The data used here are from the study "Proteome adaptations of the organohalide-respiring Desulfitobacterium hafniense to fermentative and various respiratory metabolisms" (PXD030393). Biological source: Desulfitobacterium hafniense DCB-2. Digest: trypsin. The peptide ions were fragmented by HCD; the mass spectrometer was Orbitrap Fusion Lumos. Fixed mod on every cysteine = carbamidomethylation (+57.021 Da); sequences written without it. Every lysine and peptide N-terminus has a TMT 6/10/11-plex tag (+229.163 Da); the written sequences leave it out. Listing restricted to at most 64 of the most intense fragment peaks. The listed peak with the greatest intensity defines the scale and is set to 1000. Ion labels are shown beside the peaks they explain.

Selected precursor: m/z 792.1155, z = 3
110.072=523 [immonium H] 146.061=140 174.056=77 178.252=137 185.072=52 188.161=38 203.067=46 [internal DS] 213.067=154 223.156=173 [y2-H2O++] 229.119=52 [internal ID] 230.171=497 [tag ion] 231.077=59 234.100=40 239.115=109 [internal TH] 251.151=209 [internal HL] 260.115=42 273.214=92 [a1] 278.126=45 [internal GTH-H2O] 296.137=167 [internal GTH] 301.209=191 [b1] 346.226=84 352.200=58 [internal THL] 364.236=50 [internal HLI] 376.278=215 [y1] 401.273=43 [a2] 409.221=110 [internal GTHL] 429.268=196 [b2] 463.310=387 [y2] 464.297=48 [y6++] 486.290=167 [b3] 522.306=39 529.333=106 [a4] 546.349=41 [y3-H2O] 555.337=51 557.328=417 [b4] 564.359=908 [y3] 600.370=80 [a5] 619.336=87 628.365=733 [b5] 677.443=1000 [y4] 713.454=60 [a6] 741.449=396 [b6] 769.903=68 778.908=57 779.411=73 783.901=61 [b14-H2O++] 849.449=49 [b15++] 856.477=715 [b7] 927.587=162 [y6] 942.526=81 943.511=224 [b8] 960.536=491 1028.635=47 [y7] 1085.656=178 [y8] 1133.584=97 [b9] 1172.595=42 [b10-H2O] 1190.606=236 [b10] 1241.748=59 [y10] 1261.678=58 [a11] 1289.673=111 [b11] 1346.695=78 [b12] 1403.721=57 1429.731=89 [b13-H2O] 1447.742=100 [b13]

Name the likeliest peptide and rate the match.
AQGAAIDSW[Trp->Kynurenin]GVGTHLITSK [0.90]